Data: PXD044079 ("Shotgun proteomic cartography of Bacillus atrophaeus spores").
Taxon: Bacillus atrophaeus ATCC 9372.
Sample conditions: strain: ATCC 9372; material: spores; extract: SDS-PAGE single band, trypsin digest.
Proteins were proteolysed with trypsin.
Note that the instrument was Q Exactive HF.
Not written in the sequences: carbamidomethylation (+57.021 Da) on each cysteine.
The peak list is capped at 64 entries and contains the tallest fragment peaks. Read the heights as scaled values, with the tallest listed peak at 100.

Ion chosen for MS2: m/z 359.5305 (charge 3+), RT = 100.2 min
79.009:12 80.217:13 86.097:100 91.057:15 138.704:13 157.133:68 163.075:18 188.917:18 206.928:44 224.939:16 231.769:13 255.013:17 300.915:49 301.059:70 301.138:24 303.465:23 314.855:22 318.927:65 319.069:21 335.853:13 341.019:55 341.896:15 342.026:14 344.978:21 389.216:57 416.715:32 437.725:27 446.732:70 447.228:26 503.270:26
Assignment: AIDFLVENR, 85%
Modifications: none; Precursor error: +3.2 ppm; Explained intensity: 40%; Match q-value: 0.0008; Source protein: Trigger factor (tig, A0ABM5LZT8); Precursor neutral mass: 1075.570 Da
Marked peaks:
86.10: immonium L/I
157.13: a_2
335.85: y_8+++
389.22: y_6++
437.73: y_7-H2O++
446.73: y_7++
447.23: b_4
503.27: y_8++